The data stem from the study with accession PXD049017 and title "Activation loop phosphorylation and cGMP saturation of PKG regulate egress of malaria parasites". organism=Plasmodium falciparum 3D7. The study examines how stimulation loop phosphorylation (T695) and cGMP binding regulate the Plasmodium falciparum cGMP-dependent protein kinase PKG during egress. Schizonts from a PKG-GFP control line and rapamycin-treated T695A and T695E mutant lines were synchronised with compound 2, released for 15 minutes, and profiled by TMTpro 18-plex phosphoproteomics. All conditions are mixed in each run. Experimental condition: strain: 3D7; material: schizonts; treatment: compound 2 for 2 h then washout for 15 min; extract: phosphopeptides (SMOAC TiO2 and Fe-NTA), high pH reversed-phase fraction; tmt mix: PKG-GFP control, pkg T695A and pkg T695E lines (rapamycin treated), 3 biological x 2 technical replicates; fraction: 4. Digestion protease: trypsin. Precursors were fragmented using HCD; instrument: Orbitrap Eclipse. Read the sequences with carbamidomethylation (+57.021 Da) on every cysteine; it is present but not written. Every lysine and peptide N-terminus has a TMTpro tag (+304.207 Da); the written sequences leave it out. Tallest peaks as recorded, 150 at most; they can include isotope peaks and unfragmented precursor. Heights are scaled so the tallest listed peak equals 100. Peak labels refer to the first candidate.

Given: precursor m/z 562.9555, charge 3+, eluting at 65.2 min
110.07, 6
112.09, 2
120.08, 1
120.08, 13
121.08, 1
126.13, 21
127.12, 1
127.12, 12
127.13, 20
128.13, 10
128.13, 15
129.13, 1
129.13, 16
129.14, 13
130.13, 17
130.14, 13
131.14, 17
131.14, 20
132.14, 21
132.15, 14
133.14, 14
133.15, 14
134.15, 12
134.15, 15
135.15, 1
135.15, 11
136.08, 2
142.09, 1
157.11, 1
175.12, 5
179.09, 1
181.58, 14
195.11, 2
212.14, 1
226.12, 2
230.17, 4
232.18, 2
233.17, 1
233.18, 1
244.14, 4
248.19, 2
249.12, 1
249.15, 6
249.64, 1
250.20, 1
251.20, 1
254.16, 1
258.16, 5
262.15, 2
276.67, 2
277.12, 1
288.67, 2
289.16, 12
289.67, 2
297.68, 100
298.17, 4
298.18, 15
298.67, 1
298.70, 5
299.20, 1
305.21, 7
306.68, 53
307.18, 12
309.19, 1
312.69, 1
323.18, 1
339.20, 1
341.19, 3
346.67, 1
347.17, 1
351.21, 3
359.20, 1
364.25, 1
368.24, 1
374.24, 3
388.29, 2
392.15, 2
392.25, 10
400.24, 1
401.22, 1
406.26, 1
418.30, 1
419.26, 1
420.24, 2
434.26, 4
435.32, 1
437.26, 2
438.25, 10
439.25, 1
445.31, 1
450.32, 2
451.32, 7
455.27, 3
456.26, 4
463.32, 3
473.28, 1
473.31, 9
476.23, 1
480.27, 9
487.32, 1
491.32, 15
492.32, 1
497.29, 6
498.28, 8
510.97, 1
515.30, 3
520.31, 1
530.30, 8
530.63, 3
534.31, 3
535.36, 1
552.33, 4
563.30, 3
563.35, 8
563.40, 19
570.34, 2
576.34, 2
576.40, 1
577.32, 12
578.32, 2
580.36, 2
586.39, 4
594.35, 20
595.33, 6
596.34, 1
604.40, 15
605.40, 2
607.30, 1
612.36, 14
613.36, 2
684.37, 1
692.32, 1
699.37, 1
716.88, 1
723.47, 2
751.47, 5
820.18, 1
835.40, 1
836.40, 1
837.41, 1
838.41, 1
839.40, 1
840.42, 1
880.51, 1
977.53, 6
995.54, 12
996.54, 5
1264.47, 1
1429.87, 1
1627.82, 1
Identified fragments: 112.09 immonium R-NH3, 120.08 immonium F, 121.08 immonium F isotope, 126.13 reporter ion, 127.12 reporter ion, 127.12 reporter ion, 127.13 reporter ion, 128.13 reporter ion, 128.13 reporter ion, 129.13 reporter ion, 129.13 reporter ion, 129.14 reporter ion, 130.13 reporter ion, 130.14 reporter ion, 131.14 reporter ion, 131.14 reporter ion, 132.14 reporter ion, 132.15 reporter ion, 133.14 reporter ion, 133.15 reporter ion, 134.15 reporter ion, 134.15 reporter ion, 135.15 reporter ion, 135.15 reporter ion, 157.11 y1-H2O, 175.12 y1, 195.11 PP internal, 244.14 y2-H3PO4, 249.12 FE-CO internal, 249.15 y4-H3PO4^2, 254.16 PR internal, 277.12 FE internal, 297.68 y5-H3PO4^2, 298.18 y5-H3PO4^2 isotope, 305.21 intact tag, 346.67 y5^2, 347.17 y5^2 isotope, 351.21 PPR internal, 364.25 a1, 392.15 FED internal, 392.25 b1, 400.24 y3-H3PO4, 463.32 a2, 473.31 b2-H2O, 491.32 b2, 492.32 b2 isotope, 497.29 y4-H3PO4, 530.30 precursor-H3PO4^3, 530.63 precursor-H3PO4^3 isotope, 576.40 a3, 586.39 b3-H2O, 594.35 y5-H3PO4, 604.40 b3, 605.40 b3 isotope, 692.32 y5, 723.47 a4, 751.47 b4, 838.41 y7-H3PO4, 880.51 b5, 977.53 b6-H2O, 995.54 b6, 996.54 b6 isotope
Assignment: SVLFEDPPRS[Phospho]R
Match probability: 0.99
Alternatives: none found
PTMs: phosphorylation on S10
Calculated mass: 1685.8463 Da
Precursor error: -1.0 ppm
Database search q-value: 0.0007
From protein: Uncharacterized protein (PF3D7_0526800, Q8I3J7)
Protein positions: 352-362
Organism: Plasmodium falciparum